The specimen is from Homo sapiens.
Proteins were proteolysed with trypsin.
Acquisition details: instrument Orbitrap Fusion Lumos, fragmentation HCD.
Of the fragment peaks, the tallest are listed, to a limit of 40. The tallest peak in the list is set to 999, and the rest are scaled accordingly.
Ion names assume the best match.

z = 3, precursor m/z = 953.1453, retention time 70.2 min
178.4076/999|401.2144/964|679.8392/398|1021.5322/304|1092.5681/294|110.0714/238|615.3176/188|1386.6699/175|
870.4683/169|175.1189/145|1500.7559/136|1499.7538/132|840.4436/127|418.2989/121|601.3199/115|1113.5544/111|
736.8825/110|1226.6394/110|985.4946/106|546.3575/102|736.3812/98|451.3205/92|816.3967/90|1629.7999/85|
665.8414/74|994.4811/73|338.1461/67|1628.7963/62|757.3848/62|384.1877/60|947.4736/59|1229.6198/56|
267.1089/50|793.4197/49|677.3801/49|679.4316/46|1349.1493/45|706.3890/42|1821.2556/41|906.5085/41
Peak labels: 175.1189 [y1 +R], 401.2144 [y3 +PE], 757.3848 [y6 +QLD], 870.4683 [y7 +I], 985.4946 [y8 +D], 1113.5544 [y9 +Q], 1226.6394 [y10 +L], 1386.6699 [y11 +C(+57.02)], 1499.7538 [y12 +I], 1628.7963 [y13 +E], 418.2989 [b1 +(+304.21)-L], 546.3575 [b2 +Q], 706.3890 [b3 +C(+57.02)], 793.4197 [b4 +S], 906.5085 [b5 +L], 1021.5322 [b6 +D], 1092.5681 [b7 +A], 1229.6198 [b8 +H], 615.3176 [b8 2+], 679.8392 [b9 2+ +E], 736.3812 [b10 2+ +I], 816.3967 [b11 2+ +C(+57.02)], 994.4811 [b14 2+ +LQD], 384.1877 [y3-NH3], 947.4736 [p-NH3 3+], 267.1089 [internal-HE], 338.1461 [internal-AHE], 110.0714 [immonium H], 736.8825 [b10 2+ iso1], 1500.7559 [y12 iso1], 1629.7999 [y13 iso1]
Peptide call: (+304.21)-LQC(+57.02)SLDAHEIC(+57.02)LQDIQLDPER, firm, 99%
Molecular formula: C114[13C]7H198N32[15N]2O41S2
Mass error: +2.4 ppm
Protein match: GA-binding protein alpha chain (GABPA, Q06546)
Protein positions: 59-79